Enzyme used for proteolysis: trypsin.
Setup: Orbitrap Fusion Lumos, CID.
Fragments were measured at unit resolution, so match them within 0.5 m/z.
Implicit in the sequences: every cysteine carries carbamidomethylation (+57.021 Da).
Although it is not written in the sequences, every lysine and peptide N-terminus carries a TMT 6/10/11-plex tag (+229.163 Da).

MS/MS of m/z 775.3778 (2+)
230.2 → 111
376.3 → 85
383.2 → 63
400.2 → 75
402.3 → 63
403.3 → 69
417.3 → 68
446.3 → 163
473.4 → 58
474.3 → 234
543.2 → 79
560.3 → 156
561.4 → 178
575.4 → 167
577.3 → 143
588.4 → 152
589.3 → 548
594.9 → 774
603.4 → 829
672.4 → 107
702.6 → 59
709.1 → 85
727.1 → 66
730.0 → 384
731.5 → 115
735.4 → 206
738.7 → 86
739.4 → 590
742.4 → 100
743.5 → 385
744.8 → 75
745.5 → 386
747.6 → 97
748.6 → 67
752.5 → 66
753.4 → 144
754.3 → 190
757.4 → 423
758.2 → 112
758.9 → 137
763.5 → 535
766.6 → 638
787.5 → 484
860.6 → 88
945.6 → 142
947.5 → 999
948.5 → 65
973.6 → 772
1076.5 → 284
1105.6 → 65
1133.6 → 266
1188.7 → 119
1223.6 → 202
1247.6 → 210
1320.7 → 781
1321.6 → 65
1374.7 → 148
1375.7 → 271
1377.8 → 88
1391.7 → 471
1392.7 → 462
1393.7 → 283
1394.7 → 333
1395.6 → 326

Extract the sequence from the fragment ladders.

The precursor at m/z 775.3778, charge 2+, has a neutral mass of 1548.741 Da.

y ions read from the C-terminal end; the starting point is water plus a proton (19.018):
y ion 417.3: +398.3 = an open gap
y ion 577.3: +160.0 = C(+57.02)
y ion 787.5: +210.2 = possibly L/I + P (order not shown)
y ion 947.5: +160.0 = C(+57.02)
y ion 1076.5: +129.0 = E
y ion 1223.6: +147.1 = F
Gap from the last y ion to MH+: 326.1 = P with the terminal +229.16

Take a proton (1.007) as the start and read the b series from the N-terminus:
b2 474.3: +473.3 = possibly D + E, or F + P, or L/I + M, or M(+15.99) + P, after taking off the terminal +229.16 (order not shown)
b3 603.4: +129.1 = E
b4 763.5: +160.1 = C(+57.02)
b5 860.6: +97.1 = P
b6 973.6: +113.0 = L/I
b7 1133.6: +160.0 = C(+57.02)
b8 1247.6: +114.0 = N
b9 1375.7: +128.1 = Q
The whole peptide (MH+ - H2O) lies 156.0 above the last b ion, matching R

matched_peptide = PFECPICNQR; calculated_mass = 1548.738 Da. The masses do not tell L from I, so that choice is not read from the ladders.

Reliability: 99%
Ions assigned: y(3) +NQR at 417.3; y(4) +C at 577.3; y(6) +PI at 787.5; y(7) +C at 947.5; y(8) +E at 1076.5; y(9) +F at 1223.6; b(2) +PF at 474.3; b(3) +E at 603.4; b(4) +C at 763.5; b(5) +P at 860.6; b(6) +I at 973.6; b(7) +C at 1133.6; b(8) +N at 1247.6; b(9) +Q at 1375.7; y(3)-NH3 at 400.2; y(4)-NH3 at 560.3; y(5)-H2O at 672.4; b(4)-H2O at 745.5; a(2) at 446.3; a(3) at 575.4; a(4) at 735.4; a(6) at 945.6; a(7) at 1105.6; precursor-H2O++ at 766.6; y(7) M+1 at 948.5